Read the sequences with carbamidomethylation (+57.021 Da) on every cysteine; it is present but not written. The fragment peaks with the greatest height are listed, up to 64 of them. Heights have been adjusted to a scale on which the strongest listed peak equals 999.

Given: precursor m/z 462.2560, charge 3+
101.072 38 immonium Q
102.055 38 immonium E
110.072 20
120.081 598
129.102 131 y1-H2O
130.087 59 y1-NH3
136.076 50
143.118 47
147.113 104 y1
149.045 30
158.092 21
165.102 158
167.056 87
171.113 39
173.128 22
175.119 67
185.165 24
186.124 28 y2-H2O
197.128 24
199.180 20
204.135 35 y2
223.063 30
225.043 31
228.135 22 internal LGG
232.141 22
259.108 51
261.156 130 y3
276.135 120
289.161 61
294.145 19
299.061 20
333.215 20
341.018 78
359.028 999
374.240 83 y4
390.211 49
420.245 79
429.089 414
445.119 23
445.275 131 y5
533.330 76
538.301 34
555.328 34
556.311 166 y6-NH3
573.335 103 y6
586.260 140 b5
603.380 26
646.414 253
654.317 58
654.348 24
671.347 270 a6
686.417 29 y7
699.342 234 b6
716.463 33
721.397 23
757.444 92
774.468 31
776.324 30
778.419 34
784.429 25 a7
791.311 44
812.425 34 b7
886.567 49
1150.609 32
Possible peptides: {"ADRENLLQALGGK": "almost certain, 99%"}
Modifications: none
Chemical formula: C58H101N19O20
Calculated mass: 1383.7470 Da
Mass error: -0.6 ppm
Matched intensity: 31%
Cleavages seen: 8 of 12
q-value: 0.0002
Neutral mass: 1383.746 Da
Order not shown by the fragments: A1-N5

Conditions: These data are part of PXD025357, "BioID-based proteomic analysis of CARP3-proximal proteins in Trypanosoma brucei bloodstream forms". The sample material stems from Trypanosoma brucei. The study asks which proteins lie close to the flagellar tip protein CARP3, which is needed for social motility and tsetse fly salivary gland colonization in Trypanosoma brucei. BioID streptavidin enrichment; short SDS-PAGE single band, reduction, alkylation, in-gel trypsin digest; nanoLC C18 108 min gradient on Q Exactive, positive mode, top-12 data-dependent HCD. Recorded for this sample: material: cells; time: bloodstream form. Protease for the digest: trypsin. Instrument of acquisition: Q Exactive. The software merged each recognised isotope cluster into one peak at charge 1.